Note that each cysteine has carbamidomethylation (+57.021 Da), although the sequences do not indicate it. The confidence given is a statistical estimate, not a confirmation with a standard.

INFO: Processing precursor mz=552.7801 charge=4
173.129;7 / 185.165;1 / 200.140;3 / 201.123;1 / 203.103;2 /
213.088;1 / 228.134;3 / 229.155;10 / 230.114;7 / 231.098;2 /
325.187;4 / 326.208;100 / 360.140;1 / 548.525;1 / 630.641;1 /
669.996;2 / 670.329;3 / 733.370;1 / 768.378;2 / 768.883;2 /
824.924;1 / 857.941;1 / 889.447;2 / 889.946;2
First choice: SLTEELAYLKKNHEEEM[+15.9949]K
Match confidence: 60%
Competing matches: something else (40%)
Neutral mass: 2207.091 Da
Ion assignments: 173.129 [a2], 201.123 [b2], 548.525 [precursor-NH3++++], 669.996 [y16+++], 670.329 [y16+++ iso1], 768.378 [y12++], 768.883 [y12++ iso1], 824.924 [y13++], 889.447 [y14++], 889.946 [y14++ iso1]

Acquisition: Species sampled: Homo sapiens. Precursors were fragmented using HCD.